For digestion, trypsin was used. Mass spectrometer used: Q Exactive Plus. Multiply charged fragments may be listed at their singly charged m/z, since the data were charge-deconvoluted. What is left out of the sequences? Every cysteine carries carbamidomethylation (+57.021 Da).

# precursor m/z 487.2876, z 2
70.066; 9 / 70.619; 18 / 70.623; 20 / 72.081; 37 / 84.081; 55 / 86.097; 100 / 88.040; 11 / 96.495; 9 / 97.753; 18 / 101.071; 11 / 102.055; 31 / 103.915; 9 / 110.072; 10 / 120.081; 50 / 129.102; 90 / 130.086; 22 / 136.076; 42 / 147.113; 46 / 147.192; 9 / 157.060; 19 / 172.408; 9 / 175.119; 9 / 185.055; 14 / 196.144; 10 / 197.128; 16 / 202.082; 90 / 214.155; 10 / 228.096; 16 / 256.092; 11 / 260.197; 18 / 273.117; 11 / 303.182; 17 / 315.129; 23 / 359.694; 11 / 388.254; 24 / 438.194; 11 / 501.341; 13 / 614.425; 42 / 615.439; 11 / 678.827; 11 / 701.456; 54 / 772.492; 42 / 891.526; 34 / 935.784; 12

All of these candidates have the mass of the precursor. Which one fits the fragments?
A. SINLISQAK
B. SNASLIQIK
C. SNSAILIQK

Option B.

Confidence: 0.99
Explained peaks:
- immonium K-NH3, 84.081
- immonium L/I, 86.097
- immonium Q, 101.071
- y1-H2O, 129.102
- y1-NH3, 130.086
- y1, 147.113
- b2-NH3, 185.055
- b2, 202.082
- b3-NH3, 256.092
- y2, 260.197
- b3, 273.117
- y3, 388.254
- y4, 501.341
- y5, 614.425
- y6, 701.456
- y7, 772.492